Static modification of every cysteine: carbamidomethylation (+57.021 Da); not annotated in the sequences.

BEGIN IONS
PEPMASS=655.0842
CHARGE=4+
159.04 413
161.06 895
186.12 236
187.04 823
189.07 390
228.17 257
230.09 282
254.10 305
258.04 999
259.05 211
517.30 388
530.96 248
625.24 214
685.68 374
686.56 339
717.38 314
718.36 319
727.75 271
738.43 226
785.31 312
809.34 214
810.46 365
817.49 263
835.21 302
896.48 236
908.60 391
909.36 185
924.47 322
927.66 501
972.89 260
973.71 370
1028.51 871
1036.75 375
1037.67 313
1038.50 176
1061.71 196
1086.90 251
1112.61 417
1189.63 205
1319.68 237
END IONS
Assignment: GMGEAVQEFVDK[Label:13C(6)15N(2)]EEK[Label:13C(6)15N(2)]DAIEELVK[Label:13C(6)15N(2)] (prob. 0.99)
Mods: a heavy SILAC label on K12, a heavy SILAC label on K15 and a heavy SILAC label on K23 | Precursor mass error: +0.8 ppm | Protein's organism: Homo sapiens | Measured neutral mass: 2616.308 Da
Labelled peaks: 161.06: a(2), 189.07: b(2), 228.17: b(3)-H2O, 254.10: y(2), 530.96: y(9) 2+, 625.24: y(5), 727.75: y(12) 2+, 738.43: y(6), 785.31: y(13) 2+, 809.34: y(7), 810.46: y(21) 3+, 835.21: y(14) 2+, 908.60: y(15) 2+, 924.47: y(8), 972.89: y(16) 2+, 1036.75: y(17) 2+, 1061.71: b(19) 2+, 1086.90: y(18) 2+, 1189.63: y(10)

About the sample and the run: The sample under study is from Homo sapiens. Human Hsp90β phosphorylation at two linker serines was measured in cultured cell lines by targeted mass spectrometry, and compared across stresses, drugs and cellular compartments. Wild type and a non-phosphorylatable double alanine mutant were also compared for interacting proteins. The measurements were made on Orbitrap Fusion. Fragments were measured at unit resolution, so match them within 0.5 m/z.